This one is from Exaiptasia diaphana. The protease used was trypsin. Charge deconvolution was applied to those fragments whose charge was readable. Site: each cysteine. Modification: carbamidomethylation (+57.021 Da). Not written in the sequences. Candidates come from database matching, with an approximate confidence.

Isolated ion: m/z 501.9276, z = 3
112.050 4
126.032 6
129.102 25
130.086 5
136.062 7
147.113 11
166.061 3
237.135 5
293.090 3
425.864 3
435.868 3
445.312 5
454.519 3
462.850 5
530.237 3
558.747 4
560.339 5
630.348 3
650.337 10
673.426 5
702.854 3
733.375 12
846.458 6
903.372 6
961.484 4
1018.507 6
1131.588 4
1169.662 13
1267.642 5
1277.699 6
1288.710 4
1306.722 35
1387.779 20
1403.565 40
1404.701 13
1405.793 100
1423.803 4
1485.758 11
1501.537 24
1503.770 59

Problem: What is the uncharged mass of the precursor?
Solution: Using (m/z − 1.00728) × 3, the mass is 1502.761 Da.

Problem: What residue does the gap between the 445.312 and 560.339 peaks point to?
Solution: That is a gap of 115.027, so it matches aspartate (D) (residue mass 115.027).

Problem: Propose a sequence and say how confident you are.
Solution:
* VHRQET(+79.97)LDGLKK, near certain, 99%

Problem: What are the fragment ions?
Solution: [(147.113, "y1"), (445.312, "y4"), (560.339, "y5"), (673.426, "y6"), (1267.642, "y10"), (1404.701, "y11"), (702.854, "y11(2+)"), (237.135, "b2"), (650.337, "b5"), (530.237, "b8(2+)"), (558.747, "b9(2+)"), (129.102, "y1-18"), (130.086, "y1-17"), (1169.662, "y10-98"), (1306.722, "y11-98"), (733.375, "b6-98"), (846.458, "b7-98"), (961.484, "b8-98"), (1018.507, "b9-98"), (1131.588, "b10-98"), (630.348, "b11-98(2+)"), (1503.770, "parent")]

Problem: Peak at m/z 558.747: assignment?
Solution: m/z 558.747 is assigned as b9(2+), that is, the first 9 residues (VHRQETLDG), charge 2+.

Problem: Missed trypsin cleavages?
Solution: 2, C-terminal to R3 and K11.